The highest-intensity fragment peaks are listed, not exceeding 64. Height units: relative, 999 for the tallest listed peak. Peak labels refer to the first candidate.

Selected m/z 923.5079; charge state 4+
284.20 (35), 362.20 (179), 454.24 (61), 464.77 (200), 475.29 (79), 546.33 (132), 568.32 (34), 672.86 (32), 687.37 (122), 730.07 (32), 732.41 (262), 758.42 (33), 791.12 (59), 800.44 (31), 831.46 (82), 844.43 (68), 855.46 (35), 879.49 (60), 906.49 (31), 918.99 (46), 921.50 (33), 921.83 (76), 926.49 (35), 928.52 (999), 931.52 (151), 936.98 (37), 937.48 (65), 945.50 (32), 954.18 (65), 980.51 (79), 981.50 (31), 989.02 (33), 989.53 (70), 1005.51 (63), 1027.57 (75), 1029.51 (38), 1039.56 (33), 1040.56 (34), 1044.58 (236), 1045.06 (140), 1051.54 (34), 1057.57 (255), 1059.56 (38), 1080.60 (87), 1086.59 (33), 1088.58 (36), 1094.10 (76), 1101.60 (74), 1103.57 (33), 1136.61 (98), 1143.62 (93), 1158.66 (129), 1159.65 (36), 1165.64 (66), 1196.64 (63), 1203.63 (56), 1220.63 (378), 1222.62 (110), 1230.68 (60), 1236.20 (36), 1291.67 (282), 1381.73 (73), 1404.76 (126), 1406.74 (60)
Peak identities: 362.20 (y_4), 475.29 (y_5 +I), 546.33 (y_6 +A), 732.41 (y_7 +W), 831.46 (y_8 +V), 928.52 (y_9 +P), 464.77 (y_9^2), 1057.57 (y_10 +E), 1220.63 (y_11 +Y), 1291.67 (y_12 +A), 1404.76 (y_13 +L), 931.52 (b_8), 1230.68 (b_11 +IAD), 672.86 (b_12^2 +N), 936.98 (b_16^2), 980.51 (b_17^2 +S), 1044.58 (b_18^2 +K), 1094.10 (b_19^2 +V), 1143.62 (b_20^2 +V), 800.44 (b_21^3 +L), 1381.73 (b_24^2 +AYE), 921.50 (b_24^3), 1039.56 (y_10-18), 1040.56 (y_10-17), 1051.54 (y_19-17^2), 1027.57 (b_9-17), 918.99 (prec-17^4), 284.20 (int VIA), 454.24 (int PVWA), 921.83 (b_24^3 isotope), 937.48 (b_16^2 isotope)
Peptide: VVFEQTKVIADNVKDWSKVVLAYEPVWAIGTGK selected as M+1 [0.90]
PTMs: none | Backbone bonds with an ion: 17 of 32 | Protein's organism: Homo sapiens | Order not shown by the fragments: V1-V8, I9-D11, V13-W16, G30-K33

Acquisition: organism=Homo sapiens. Conditions of this sample: material: lung tissue; clinical group: lung adenocarcinoma tumor; method: nanoLC-MS/MS, Q Exactive Plus, data-dependent, label-free. Protease used: trypsin. The method of fragmentation was HCD.